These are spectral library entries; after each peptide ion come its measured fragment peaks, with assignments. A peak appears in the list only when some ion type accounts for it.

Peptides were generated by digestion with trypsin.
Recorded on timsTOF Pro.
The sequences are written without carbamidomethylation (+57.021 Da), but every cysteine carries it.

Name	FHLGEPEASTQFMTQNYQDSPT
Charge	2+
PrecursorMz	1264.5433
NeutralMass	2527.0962
|Ion m/z|Rel. Int. (%)|ion|
|---:|---:|---:|
|494.186|15|internal YQDS|
|547.233|98|y_5|
|584.277|95|b_5|
|710.291|35|y_6|
|806.315|12|y_7-18|
|810.374|44|b_7|
|824.333|44|y_7|
|881.404|48|b_8|
|935.355|21|y_8-17|
|952.392|35|y_8|
|968.443|15|b_9|
|982.413|19|b_17-18(2+)|
|1053.450|24|y_9|
|1055.462|55|b_18(2+)|
|1112.975|72|b_19(2+)|
|1147.486|41|b_20-18(2+)|
|1156.491|100|b_20(2+)|
|1184.481|21|y_10|
|1255.545|23|precursor-18(2+)|
|1256.030|47|precursor-17(2+)|
$$$$
Match confidence: almost certain, 99%

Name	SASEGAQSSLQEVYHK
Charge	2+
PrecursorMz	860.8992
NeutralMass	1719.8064
|Ion m/z|Rel. Int. (%)|ion|
|---:|---:|---:|
|357.133|40|b_4-18|
|375.148|22|b_4|
|414.155|17|b_5-18|
|447.230|95|y_3|
|503.200|23|b_6|
|546.297|16|y_4|
|631.260|58|b_7|
|645.316|19|y_11(2+)|
|645.818|25|y_11(2+) 13C|
|673.831|66|y_12(2+)|
|675.340|19|y_5|
|690.300|13|a_8|
|700.280|25|b_8-18|
|718.288|36|b_8|
|738.358|39|y_13(2+)|
|781.861|36|y_14(2+)|
|782.363|53|y_14(2+) 13C|
|786.369|18|y_6-17|
|787.318|18|b_9-18|
|803.396|12|y_6|
|808.379|20|y_15-18(2+)|
|851.901|100|precursor-18(2+)|
|852.386|20|precursor-17(2+)|
|852.893|30|precursor-17(2+) 13C|
|853.391|50|precursor-17(2+) 13C2|
|916.477|44|y_7|
|917.482|51|y_7 13C|
|1003.509|19|y_8|
|1090.539|67|y_9|
|1175.508|26|b_12|
|1218.598|45|y_10|
|1219.599|45|y_10 13C|
|1289.633|15|y_11|
|1346.653|42|y_12|
$$$$
Match confidence: almost certain, 99%